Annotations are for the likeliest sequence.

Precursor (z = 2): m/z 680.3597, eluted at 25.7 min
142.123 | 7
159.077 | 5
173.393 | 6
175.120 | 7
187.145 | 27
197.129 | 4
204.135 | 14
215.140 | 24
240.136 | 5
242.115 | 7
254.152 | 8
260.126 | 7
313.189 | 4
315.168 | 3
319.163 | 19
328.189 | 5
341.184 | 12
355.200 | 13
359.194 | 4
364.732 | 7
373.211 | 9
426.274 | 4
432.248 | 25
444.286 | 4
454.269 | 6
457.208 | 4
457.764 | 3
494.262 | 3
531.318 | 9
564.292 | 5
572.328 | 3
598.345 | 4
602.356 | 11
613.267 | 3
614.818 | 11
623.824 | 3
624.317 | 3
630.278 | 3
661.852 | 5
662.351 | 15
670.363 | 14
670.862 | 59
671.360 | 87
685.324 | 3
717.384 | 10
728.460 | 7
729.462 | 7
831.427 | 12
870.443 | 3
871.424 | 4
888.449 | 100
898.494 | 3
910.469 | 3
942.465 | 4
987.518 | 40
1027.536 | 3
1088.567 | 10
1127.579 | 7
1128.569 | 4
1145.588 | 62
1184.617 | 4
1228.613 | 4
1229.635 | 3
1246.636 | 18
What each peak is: {"204.135": "y2+", "319.163": "y3+", "432.248": "y4+", "531.318": "y5+", "602.356": "y6+", "717.384": "y7+", "359.194": "y7++", "831.427": "y8+", "888.449": "y9+", "987.518": "y10+", "494.262": "y10++", "1088.567": "y11+", "1145.588": "y12+", "1246.636": "y13+", "623.824": "y13++", "215.140": "b2+", "373.211": "b4+", "871.424": "y9-NH3+", "1127.579": "y12-H2O+", "1128.569": "y12-NH3+", "564.292": "y12-H2O++", "614.818": "y13-H2O++", "197.129": "b2-H2O+", "254.152": "b3-H2O+", "355.200": "b4-H2O+", "454.269": "b5-H2O+", "910.469": "b10-H2O+", "187.145": "a2+", "671.360": "p-H2O++", "159.077": "int(TG)", "242.115": "int(TGT-H2O)", "260.126": "int(TGT)", "315.168": "int(GTVG)", "328.189": "int(VLN(deam))"}
ID: ITGTVGNN(deam)AVLN(deam)GK
Match confidence: confident, 98%
Modifications: deamidation on N8 and deamidation on N12
Calculated monoisotopic mass: 1358.7042 Da
Precursor mass error: +0.5 ppm
Explained intensity: 73%
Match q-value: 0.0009
From protein: Uncharacterized protein (FEAC_24950, A0A0D8FU75)
Position in protein: 113-126
Species: Ferrimicrobium acidiphilum

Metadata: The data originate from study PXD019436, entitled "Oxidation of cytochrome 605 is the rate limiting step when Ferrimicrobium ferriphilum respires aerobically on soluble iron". Sample from Ferrimicrobium acidiphilum DSM 19497. Sample conditions: run type: fraction series; strain: DSM 19497; material: cells; fraction: basic reverse phase fraction 05. Proteins were subjected to digestion with trypsin. The spectra come from Orbitrap Fusion, and fragmentation was by HCD.